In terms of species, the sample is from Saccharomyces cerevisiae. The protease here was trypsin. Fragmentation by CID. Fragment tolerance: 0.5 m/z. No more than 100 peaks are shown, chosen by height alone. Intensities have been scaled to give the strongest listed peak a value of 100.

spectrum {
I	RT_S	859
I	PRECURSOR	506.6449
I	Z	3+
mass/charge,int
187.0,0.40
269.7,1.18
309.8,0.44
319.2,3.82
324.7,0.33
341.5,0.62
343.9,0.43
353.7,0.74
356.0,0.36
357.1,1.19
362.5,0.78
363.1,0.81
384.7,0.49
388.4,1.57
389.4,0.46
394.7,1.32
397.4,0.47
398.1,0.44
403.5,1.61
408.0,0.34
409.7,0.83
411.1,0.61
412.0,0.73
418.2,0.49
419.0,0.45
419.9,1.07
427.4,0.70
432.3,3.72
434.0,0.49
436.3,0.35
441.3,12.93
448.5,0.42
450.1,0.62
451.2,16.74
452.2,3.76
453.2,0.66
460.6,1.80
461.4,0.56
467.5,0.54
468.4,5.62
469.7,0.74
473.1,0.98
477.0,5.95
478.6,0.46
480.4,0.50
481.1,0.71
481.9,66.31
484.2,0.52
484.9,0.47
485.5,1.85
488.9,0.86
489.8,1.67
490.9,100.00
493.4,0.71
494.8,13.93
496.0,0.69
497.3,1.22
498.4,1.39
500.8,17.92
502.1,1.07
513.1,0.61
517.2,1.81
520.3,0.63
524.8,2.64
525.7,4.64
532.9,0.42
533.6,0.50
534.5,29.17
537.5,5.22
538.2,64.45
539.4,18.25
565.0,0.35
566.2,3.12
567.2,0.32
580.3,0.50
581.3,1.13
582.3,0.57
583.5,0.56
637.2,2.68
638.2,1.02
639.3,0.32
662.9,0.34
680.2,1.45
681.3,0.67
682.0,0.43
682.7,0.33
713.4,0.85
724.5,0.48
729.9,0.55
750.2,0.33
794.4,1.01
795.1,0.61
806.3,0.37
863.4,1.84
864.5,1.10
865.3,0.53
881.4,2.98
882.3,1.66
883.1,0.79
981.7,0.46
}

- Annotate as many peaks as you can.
  319.2: y3++, 432.3: b5-H2O++, 441.3: b5++, 451.2: y1, 452.2: y1 M+1, 481.9: b6-H2O++, 490.9: b6++, 500.8: prec-H2O+++, 534.5: b7++, 538.2: y2, 539.4: y2 M+1, 637.2: y3, 638.2: y3 M+1, 881.4: b5, 882.3: b5 M+1

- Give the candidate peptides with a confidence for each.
  (itraq8)-LVYNSVSK(itraq8) [firm]